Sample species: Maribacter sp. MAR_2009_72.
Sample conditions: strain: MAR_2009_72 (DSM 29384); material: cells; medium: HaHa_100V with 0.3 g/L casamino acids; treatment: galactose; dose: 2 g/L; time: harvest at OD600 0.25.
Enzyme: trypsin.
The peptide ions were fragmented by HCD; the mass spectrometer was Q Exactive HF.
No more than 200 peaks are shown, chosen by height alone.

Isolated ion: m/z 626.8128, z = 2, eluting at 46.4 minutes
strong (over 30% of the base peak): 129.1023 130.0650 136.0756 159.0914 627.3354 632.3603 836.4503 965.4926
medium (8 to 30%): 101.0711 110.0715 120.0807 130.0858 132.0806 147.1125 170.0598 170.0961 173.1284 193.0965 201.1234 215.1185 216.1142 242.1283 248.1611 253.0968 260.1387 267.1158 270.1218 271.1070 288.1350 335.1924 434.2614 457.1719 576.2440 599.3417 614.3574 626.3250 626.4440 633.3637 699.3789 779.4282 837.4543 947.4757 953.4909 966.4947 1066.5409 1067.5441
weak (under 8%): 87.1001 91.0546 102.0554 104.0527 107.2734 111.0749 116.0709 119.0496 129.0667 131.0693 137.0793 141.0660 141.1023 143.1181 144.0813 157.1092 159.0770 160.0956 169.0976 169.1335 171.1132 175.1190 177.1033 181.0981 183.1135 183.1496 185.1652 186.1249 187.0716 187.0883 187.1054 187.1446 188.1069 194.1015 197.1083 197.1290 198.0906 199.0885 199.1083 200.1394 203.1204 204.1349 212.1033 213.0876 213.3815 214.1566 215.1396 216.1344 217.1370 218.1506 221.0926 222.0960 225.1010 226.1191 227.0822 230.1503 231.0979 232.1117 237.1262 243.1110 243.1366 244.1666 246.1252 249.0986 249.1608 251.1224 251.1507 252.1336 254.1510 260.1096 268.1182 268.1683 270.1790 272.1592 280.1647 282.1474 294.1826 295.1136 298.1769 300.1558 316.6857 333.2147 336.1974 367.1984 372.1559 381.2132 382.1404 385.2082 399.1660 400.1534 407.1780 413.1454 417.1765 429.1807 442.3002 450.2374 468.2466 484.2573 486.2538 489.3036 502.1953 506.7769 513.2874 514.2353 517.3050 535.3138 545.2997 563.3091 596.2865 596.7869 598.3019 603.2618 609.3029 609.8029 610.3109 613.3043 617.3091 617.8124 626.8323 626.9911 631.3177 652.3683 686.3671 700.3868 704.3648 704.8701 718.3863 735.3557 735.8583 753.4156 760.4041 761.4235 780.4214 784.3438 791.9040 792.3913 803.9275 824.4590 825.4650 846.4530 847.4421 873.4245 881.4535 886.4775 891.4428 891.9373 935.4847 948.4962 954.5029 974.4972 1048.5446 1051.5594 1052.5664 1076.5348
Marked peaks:
- 147.1125: y1
- 248.1611: y2
- 335.1924: y3
- 434.2614: y4
- 535.3138: y5
- 632.3603: y6
- 316.6857: y6(2+)
- 779.4282: y7
- 836.4503: y8
- 965.4926: y9
- 1066.5409: y10
- 288.1350: b2
- 417.1765: b3
- 129.1023: y1-H2O
- 130.0858: y1-NH3
- 230.1503: y2-H2O
- 614.3574: y6-H2O
- 761.4235: y7-H2O
- 381.2132: y7-H2O(2+)
- 947.4757: y9-H2O
- 270.1218: b2-H2O
- 399.1660: b3-H2O
- 603.2618: b5-H2O
- 260.1387: a2
- 617.8124: parent-H2O(2+)
- 159.0770: internal EG-CO
- 171.1132: internal PT-CO
- 173.1284: internal TV-CO
- 181.0981: internal PT-H2O
- 183.1135: internal TV-H2O
- 187.0716: internal EG
- 199.1083: internal PT
- 201.1234: internal TV
- 213.0876: internal TE-H2O
- 231.0979: internal TE
- 280.1647: internal PTV-H2O
- 298.1769: internal PTV
- 385.2082: internal PTVS
- 486.2538: internal PTVST
- 102.0554: imm(E)
- 120.0807: imm(F)
- 159.0914: imm(W)
- 160.0956: imm(W) iso1
- 336.1974: y3 iso1
- 633.3637: y6 iso1
- 837.4543: y8 iso1
- 966.4947: y9 iso1
- 1067.5441: y10 iso1
Plausible peptides:
- WTEGFPTVSTK (confidence 99%)
Calculated mass: 1251.6136 Da; Mass error: -2.0 ppm; Intensity explained: 45%; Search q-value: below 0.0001; Observed mass: 1251.611 Da